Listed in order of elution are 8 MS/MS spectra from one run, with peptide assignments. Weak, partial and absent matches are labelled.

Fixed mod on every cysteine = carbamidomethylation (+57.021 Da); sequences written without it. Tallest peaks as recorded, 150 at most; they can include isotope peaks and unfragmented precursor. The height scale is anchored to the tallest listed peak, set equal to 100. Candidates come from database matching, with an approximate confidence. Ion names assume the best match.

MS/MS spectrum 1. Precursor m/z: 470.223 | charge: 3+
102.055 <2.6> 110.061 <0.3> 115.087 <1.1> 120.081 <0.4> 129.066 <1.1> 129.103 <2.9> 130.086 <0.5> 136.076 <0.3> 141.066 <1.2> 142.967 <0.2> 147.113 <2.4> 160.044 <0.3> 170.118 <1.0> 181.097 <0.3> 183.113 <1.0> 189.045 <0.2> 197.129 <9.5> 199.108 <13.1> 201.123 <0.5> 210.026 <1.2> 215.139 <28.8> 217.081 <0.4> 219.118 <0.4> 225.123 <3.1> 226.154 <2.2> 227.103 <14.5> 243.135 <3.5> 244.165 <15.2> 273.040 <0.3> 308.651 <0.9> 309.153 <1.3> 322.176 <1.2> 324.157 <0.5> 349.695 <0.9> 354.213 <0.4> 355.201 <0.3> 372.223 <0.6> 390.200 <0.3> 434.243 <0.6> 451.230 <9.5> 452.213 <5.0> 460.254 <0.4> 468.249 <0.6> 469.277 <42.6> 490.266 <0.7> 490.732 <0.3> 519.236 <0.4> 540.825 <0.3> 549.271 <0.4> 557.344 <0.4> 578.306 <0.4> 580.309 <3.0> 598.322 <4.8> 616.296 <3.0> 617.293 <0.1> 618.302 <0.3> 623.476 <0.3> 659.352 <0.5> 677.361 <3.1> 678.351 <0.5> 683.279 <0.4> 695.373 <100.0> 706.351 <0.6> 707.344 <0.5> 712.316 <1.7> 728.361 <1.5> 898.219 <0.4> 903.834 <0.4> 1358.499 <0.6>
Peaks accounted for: 102.06 immonium E | 120.08 immonium F | 129.10 y1-H2O | 130.09 y1-NH3 | 147.11 y1 | 308.65 y5²⁺ | 390.20 y3 | 490.27 b4 | 519.24 y4 | 616.30 y5 | 617.29 y5 isotope | 678.35 a6 | 706.35 b6
Suggested sequence: KFVDSESPENEK
Certainty: 60%
Competing matches: -

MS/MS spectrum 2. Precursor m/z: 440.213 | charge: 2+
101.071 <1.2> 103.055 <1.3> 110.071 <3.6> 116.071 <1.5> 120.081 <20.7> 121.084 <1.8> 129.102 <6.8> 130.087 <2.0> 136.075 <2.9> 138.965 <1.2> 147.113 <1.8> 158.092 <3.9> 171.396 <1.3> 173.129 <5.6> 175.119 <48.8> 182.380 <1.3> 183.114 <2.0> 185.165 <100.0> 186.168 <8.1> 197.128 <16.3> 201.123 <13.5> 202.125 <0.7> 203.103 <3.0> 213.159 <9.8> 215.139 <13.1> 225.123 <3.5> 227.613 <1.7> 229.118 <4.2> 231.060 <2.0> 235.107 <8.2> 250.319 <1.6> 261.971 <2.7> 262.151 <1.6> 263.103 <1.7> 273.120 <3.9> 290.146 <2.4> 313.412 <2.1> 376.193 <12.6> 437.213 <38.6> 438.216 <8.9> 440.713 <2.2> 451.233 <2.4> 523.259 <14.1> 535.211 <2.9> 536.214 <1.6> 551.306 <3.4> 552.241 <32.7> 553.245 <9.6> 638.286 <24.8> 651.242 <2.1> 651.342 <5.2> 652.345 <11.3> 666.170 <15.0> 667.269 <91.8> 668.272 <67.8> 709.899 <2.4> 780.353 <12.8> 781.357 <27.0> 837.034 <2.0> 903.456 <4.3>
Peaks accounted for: 120.08 immonium F | 121.08 immonium F isotope | 158.09 y1-NH3 | 175.12 y1 | 185.17 a2 | 186.17 a2 isotope | 201.12 int ID-CO | 202.13 int ID-CO isotope | 213.16 b2 | 229.12 int ID | 231.06 int DD | 235.11 int DF-CO | 263.10 int DF | 273.12 y2-NH3 | 290.15 y2 | 437.21 y3 | 438.22 y3 isotope | 535.21 y4-NH3 | 536.21 y4-NH3 isotope | 552.24 y4 | 553.25 y4 isotope | 667.27 y5 | 668.27 y5 isotope | 780.35 y6
Suggested sequence: VIDDFDR
Certainty: 99%
Competing matches: -
Theoretical neutral mass: 878.4134 Da | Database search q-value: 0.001

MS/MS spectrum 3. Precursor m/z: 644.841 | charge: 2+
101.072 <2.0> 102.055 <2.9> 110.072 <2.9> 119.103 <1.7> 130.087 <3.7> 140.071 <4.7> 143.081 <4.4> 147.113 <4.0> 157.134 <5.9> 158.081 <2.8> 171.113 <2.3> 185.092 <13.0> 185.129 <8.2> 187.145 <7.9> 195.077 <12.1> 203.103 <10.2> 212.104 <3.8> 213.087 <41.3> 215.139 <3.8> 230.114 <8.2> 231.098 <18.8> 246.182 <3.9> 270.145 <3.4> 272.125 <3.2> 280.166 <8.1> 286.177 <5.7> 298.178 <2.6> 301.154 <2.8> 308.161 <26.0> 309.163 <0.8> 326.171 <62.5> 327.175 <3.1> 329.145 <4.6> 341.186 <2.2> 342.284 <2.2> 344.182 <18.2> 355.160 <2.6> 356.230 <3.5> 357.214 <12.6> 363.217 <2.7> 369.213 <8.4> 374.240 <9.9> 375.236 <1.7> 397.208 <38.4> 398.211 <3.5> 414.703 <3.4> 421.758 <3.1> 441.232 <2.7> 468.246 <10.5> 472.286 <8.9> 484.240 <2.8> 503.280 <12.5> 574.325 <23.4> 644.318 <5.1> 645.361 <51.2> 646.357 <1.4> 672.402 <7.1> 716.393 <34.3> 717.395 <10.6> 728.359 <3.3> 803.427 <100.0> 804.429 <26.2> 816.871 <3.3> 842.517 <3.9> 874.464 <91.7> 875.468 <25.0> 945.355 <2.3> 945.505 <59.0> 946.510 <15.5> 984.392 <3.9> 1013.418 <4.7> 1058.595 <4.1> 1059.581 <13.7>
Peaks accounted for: 101.07 immonium Q | 102.06 a1 | 130.09 y1-NH3 | 143.08 int AA | 147.11 y1 | 157.13 int LA-CO | 185.13 int LA | 187.15 int TL-CO | 203.10 a2 | 212.10 int AAS-H2O | 213.09 b2-H2O | 215.14 int TL | 230.11 int AAS | 231.10 b2 | 246.18 y2 | 272.13 int AAE | 286.18 int TLA | 326.17 b3-H2O | 327.18 b3-H2O isotope | 329.15 int AEQ | 344.18 b3 | 356.23 y3-H2O | 357.21 y3-NH3 | 374.24 y3 | 397.21 b4-H2O | 398.21 b4-H2O isotope | 468.25 b5-H2O | 503.28 y4 | 574.33 y5 | 716.39 y7 | 717.40 y7 isotope | 803.43 y8 | 804.43 y8 isotope | 874.46 y9 | 875.47 y9 isotope | 945.51 y10 | 946.51 y10 isotope | 1058.60 y11
Suggested sequence: ETLAASAAAEQVK
Certainty: 99%
Competing matches: -
Theoretical neutral mass: 1287.6670 Da | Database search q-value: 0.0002 | Source protein: Dynein heavy chain at 62B (Dhc62B, Q7KVA7)

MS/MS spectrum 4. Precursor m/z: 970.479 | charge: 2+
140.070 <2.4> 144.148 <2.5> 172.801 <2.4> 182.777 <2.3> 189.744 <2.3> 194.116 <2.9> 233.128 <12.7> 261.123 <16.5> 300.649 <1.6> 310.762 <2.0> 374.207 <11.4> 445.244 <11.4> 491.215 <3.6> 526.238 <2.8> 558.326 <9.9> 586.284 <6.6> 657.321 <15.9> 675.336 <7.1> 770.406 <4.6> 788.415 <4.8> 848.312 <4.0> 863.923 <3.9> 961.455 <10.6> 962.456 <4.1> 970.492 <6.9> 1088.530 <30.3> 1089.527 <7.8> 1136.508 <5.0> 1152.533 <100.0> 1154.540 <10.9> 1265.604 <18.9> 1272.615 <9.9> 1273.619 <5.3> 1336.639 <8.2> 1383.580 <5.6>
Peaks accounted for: 233.13 int PY-CO | 261.12 int PY | 374.21 int PYL | 445.24 int PYLA | 491.22 b4 | 558.33 int PYLAL | 586.28 b5-H2O | 657.32 b6-H2O | 675.34 b6 | 770.41 b7-H2O | 788.42 b7 | 961.46 p-H2O²⁺ | 1088.53 y10-CH4SO | 1089.53 y10-CH4SO isotope | 1152.53 y10 | 1265.60 y11 | 1336.64 y12
Suggested sequence: ETPYLALPADYM(ox)GNQLK
Certainty: 90%
Competing matches: -
Theoretical neutral mass: 1938.9397 Da | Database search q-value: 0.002 | Source protein: Terribly reduced optic lobes, isoform BD (trol, A0ACD4DAU3)

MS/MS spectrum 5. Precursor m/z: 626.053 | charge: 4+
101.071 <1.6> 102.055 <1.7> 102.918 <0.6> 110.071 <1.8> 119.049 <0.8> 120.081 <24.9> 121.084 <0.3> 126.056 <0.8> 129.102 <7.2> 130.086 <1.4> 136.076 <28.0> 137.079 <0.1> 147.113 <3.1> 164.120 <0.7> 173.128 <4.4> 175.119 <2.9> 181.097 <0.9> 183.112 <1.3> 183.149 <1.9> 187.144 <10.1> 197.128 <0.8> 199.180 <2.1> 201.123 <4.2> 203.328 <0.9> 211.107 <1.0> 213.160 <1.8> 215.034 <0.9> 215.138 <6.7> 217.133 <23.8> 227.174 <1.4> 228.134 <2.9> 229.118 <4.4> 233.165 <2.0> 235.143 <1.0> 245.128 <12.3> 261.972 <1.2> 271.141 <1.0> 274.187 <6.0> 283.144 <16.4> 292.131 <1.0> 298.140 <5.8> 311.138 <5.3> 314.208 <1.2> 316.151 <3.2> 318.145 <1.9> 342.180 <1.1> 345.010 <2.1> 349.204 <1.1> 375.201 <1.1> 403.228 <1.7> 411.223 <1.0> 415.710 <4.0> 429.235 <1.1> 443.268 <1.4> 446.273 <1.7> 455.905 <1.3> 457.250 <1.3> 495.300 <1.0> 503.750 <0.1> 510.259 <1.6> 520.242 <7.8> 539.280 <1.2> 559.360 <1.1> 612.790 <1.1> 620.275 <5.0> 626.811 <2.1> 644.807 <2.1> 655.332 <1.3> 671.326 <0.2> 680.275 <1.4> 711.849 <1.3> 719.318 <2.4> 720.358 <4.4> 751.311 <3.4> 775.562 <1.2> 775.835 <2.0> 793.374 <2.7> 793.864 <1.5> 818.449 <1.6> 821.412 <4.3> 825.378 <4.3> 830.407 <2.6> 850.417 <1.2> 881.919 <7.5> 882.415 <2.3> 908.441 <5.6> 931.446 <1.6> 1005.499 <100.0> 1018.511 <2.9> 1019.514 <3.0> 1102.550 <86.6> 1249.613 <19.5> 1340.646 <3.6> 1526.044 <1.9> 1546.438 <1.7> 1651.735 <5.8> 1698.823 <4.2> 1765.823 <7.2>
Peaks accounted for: 110.07 immonium H | 120.08 immonium F | 121.08 immonium F isotope | 129.10 y1-H2O | 130.09 y1-NH3 | 136.08 immonium Y | 137.08 immonium Y isotope | 147.11 y1 | 283.14 a2 | 311.14 b2 | 446.27 y4 | 559.36 y5 | 644.81 y11²⁺ | 775.84 y13²⁺ | 793.37 y14-CH4SO²⁺ | 818.45 y7 | 825.38 y14²⁺ | 881.92 y15²⁺ | 882.42 y15²⁺ isotope | 1698.82 y15-CH4SO
Suggested sequence: YFIDSIIVDM(ox)HAM(ox)DCVLGNKK
Certainty: 90%
Competing matches: -
Theoretical neutral mass: 2500.1800 Da | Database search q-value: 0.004 | Source protein: PFTAIRE-interacting factor 1B (Pif1B, Q8WTI7)

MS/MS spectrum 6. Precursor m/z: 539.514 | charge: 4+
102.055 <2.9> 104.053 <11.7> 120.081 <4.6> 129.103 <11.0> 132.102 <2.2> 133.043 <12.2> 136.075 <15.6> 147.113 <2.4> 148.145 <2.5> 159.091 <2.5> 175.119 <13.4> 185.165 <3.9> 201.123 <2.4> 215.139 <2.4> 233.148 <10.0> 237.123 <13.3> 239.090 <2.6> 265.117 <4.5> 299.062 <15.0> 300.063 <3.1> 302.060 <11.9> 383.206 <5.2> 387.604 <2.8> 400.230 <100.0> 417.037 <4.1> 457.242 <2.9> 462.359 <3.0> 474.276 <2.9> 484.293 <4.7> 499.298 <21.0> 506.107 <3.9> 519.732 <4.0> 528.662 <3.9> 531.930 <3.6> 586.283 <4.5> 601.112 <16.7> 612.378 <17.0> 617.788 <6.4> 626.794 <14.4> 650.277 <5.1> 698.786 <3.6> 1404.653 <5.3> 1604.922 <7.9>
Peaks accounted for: 104.05 immonium M | 129.10 b2²⁺ | 133.04 immonium C(cam) | 136.08 immonium Y | 175.12 y1 | 215.14 int LT | 383.21 y3-NH3 | 400.23 y3 | 499.30 y4 | 519.73 b8²⁺ | 612.38 y5 | 617.79 b10-H2O²⁺ | 626.79 b10²⁺
Suggested sequence: KKCDLYDDLTMCIVPQR
Certainty: 90%
Competing matches: -
Theoretical neutral mass: 2154.0272 Da | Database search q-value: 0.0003 | Source protein: MIP05510p (CG12973, Q9VP43)

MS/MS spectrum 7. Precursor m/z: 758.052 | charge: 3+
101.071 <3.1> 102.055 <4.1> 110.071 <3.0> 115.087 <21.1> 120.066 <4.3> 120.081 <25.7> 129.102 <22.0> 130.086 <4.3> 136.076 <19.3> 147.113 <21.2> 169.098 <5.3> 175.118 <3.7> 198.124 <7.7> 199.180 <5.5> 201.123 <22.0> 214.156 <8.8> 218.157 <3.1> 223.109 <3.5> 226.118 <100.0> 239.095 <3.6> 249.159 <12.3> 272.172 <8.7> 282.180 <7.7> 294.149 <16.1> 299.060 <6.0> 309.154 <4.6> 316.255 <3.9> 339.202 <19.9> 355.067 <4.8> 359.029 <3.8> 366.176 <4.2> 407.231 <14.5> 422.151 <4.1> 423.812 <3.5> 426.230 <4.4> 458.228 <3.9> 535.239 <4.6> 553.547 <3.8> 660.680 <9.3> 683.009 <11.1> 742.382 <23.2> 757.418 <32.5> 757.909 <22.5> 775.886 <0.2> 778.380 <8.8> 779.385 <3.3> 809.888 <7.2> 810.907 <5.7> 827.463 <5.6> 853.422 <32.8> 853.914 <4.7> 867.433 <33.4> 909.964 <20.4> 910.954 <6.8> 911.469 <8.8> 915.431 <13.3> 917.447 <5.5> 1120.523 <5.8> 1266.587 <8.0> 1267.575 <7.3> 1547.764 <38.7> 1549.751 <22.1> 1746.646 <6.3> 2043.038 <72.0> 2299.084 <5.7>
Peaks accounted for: 101.07 immonium Q | 110.07 immonium H | 120.08 immonium F | 129.10 y1-H2O | 130.09 y1-NH3 | 147.11 y1 | 201.12 a2 | 282.18 int PAI | 294.15 y2 | 339.20 int LPQ | 407.23 y3 | 458.23 y8²⁺ | 778.38 y7 | 779.39 y7 isotope | 853.42 y16²⁺ | 867.43 b17-NH3²⁺ | 909.96 y17²⁺ | 915.43 y8 | 1266.59 y11 | 1547.76 y14
Suggested sequence: DLPQISAPAIFGFHANADIM(ox)K
Certainty: 90%
Competing matches: -
Theoretical neutral mass: 2271.1358 Da | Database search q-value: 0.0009 | Source protein: Dynein axonemal heavy chain 7 (Dhc36C, A0A6H2EJG3)

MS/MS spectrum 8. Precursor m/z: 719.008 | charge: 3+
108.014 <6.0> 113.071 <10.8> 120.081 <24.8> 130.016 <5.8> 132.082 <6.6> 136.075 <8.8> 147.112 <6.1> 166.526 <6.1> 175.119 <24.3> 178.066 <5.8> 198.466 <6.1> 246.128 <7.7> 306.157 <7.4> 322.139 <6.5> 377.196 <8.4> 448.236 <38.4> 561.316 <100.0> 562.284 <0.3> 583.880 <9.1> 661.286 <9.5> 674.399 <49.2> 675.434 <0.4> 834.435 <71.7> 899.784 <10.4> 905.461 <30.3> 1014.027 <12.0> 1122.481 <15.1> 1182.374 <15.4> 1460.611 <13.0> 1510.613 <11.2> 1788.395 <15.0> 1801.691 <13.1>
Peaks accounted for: 120.08 immonium F | 175.12 y1 | 306.16 y2 | 377.20 y3 | 448.24 y4 | 561.32 y5 | 661.29 b13²⁺ | 674.40 y6 | 834.44 y7 | 905.46 y8 | 1122.48 b10
Suggested sequence: GMDEFRGDLTGAACILAAMR
Certainty: 90%
Competing matches: -
Theoretical neutral mass: 2154.0020 Da | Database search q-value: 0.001 | Source protein: Cytosol aminopeptidase (S-Lap3, Q961W5)

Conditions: Sample origin: Drosophila melanogaster. Proteomic analysis of sperm isolated from seminal vesicles of Drosophila melanogaster males to expand the sperm proteome. Sperm came from 7-day-old virgin and mated males, about 300 males pooled per replicate, with two biological replicates per condition planned. Sperm in LDS buffer with reducing agent, 1D SDS-PAGE, in-gel trypsin digestion; nano C18 EASY-spray column, 120 min acetonitrile gradient; Q Exactive, data-dependent Top 20 MS/MS. The sample: strain: w1118; material: sperm from seminal vesicles; time: 7 days old; medium: cornmeal medium. Peptides were produced with trypsin as the protease. Source instrument: Q Exactive.